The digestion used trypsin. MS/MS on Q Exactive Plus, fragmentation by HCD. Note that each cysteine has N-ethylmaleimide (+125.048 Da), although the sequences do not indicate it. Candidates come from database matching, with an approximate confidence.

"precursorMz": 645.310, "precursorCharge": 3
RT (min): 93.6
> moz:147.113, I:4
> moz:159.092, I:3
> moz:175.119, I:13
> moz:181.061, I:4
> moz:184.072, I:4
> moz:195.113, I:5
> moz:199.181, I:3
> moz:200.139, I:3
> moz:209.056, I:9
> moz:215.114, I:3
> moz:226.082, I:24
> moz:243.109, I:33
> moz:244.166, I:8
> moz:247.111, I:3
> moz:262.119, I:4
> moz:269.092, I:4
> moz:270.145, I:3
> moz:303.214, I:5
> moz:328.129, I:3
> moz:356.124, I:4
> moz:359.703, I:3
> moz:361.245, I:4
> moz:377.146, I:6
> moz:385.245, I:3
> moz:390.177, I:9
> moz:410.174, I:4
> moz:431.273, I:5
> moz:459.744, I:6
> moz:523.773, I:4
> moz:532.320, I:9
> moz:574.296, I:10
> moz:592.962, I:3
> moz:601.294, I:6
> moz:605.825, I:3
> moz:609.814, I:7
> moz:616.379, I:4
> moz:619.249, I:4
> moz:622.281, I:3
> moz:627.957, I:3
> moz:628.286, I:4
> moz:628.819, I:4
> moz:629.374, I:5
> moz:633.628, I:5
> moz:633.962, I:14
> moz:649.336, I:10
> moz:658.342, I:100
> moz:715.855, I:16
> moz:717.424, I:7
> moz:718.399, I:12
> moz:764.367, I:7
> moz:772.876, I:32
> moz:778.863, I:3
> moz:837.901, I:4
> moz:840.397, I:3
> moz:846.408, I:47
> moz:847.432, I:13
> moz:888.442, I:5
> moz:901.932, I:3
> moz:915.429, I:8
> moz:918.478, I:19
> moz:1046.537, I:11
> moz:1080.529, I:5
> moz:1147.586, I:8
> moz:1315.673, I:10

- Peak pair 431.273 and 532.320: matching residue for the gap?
  Gap of 101.047 observed, consistent with residue mass 101.048 for threonine (T).

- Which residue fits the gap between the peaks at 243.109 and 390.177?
  The residue matching the gap of 147.068 is phenylalanine (F), residue mass 147.068.

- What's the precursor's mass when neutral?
  Evaluating 3 × (m/z − 1.00728) gives 1932.908 Da.

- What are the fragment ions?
  658.34 (y11^2); 846.41 (y14^2); 243.11 (b2); 772.88 (y13^2); 226.08 (b2-NH3); 918.48 (y7); 715.86 (y12^2); 175.12 (y1); 718.40 (y5); 1046.54 (y8); 649.34 (y11-H2O^2); 574.30 (y9^2); 1315.67 (y11); 532.32 (y4); 390.18 (b3); 1147.59 (y9); 609.81 (y10^2); 764.37 (y13-NH3^2); 459.74 (y7^2); 377.15 (FND internal); 303.21 (y2); 431.27 (y3); 837.90 (y14-NH3^2); 523.77 (y8^2); 262.12 (FN internal); 619.25 (b5); 270.15 (PAT internal); 215.11 (a2); 359.70 (y5^2); 159.09 (imm(W)); 901.93 (y15-NH3^2)

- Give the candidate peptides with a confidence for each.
  NQFNDPATQAEWTQKR (prob. 99%)

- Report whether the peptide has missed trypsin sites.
  n = 1; after K15.